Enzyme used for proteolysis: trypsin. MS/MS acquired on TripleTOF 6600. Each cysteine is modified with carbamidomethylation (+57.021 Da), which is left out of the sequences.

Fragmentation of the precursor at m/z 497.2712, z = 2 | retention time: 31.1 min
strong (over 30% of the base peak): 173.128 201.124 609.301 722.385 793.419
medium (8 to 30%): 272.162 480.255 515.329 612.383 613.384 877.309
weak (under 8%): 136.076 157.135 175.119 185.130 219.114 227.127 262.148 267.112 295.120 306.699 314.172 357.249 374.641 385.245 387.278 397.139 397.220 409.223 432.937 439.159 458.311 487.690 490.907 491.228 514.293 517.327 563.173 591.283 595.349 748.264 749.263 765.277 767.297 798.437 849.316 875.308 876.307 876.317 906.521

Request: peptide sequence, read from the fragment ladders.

Precursor neutral mass is 992.528 Da (m/z 497.2712, charge state 2+).

From the C-terminus, the y series, with water plus one proton (19.018) as its origin:
y1 175.119: +156.101 = R
y2 262.148: +87.029 = S
y3 409.223: +147.075 = F
y4 480.255: +71.032 = A
y5 609.301: +129.046 = E
y6 722.385: +113.084 = L/I
y7 793.419: +71.034 = A
y8 906.521: +113.102 = L/I
The gap from the last y ion to the whole peptide (MH+) is 87.01, which corresponds to S

Reading from the N-terminal end, the b series starts at a proton (1.007):
b2 201.124: +200.117 = a gap that may be L/I + S, or T + V (this step gives no order)
b3 272.162: +71.038 = A
b4 385.245: +113.083 = L/I
b5 514.293: +129.048 = E

The peptide SLAIEAFSR is the match, with a theoretical mass of 992.529 Da. Note that the steps do not separate L from I.

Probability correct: 0.99
Fragment matches: 175.119 y1, 262.148 y2, 409.223 y3, 480.255 y4, 609.301 y5, 722.385 y6, 793.419 y7, 397.220 y7(2+), 906.521 y8, 201.124 b2, 272.162 b3, 385.245 b4, 514.293 b5, 591.283 y5-H2O, 173.128 a2, 357.249 a4, 157.135 int(LA-CO), 185.130 int(LA), 219.114 int(AF), 314.172 int(AIE)